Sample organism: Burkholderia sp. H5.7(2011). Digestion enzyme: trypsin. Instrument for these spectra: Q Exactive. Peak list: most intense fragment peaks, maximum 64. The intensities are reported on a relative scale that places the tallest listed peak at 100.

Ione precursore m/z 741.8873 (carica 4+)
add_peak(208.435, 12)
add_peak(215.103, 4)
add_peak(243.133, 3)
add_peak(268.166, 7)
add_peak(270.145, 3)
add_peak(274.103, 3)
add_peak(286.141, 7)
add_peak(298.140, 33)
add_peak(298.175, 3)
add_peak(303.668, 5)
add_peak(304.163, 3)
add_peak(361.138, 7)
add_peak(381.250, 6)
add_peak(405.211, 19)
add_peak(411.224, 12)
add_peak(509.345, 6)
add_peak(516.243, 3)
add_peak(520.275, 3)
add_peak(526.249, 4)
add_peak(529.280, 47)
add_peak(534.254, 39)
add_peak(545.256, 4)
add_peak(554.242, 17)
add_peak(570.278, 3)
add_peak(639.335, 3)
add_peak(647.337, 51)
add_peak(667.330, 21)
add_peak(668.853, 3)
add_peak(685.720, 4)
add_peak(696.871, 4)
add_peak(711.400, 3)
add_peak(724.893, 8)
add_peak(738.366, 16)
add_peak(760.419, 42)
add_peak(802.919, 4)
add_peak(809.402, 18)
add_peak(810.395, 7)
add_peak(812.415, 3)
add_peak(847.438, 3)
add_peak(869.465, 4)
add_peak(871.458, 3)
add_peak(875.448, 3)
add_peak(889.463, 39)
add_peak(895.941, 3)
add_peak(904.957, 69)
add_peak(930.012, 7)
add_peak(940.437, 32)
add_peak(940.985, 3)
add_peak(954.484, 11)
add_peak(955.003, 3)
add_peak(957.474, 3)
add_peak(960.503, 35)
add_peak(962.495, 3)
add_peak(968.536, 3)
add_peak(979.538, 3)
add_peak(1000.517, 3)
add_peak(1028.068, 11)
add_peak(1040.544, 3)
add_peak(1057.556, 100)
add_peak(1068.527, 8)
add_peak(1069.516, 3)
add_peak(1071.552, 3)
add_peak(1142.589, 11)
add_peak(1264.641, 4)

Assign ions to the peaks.
304.163 y2 +ER, 405.211 y3 +T, 534.254 y4 +E, 647.337 y5 +I, 760.419 y6 +L, 889.463 y7 +E, 960.503 y8 +A, 1057.556 y9 +P, 529.280 y9++, 215.103 b2 +DV, 286.141 b3 +A, 554.242 b5 +MH, 667.330 b6 +I, 738.366 b7 +A, 809.402 b8 +A, 940.437 b9 +M, 1068.527 b10 +K, 724.893 b14++, 847.438 b17++ +SSA, 904.957 b18++ +D, 954.484 b19++ +V, 516.243 y4-H2O, 871.458 y7-H2O, 520.275 y9-H2O++, 802.919 b16-H2O++, 526.249 a5, 1040.544 a10, 243.133 internal-EL, 268.166 internal-PVA, 274.103 internal-SAD, 298.140 internal-PAE, 361.138 internal-SSAD, 381.250 internal-PVAL, 411.224 internal-PAEL

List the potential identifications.
DVAMHIAAMKPVALSSADVPAELIETER
Confidence in the match: very strong, 99%
Other candidates: n/a

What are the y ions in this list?
y2, y3, y4, y5, y6, y7, y8 and y9.

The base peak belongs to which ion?
m/z 1057.556 is identified as y9, representing the last 9 residues (PAELIETER), charge 1+.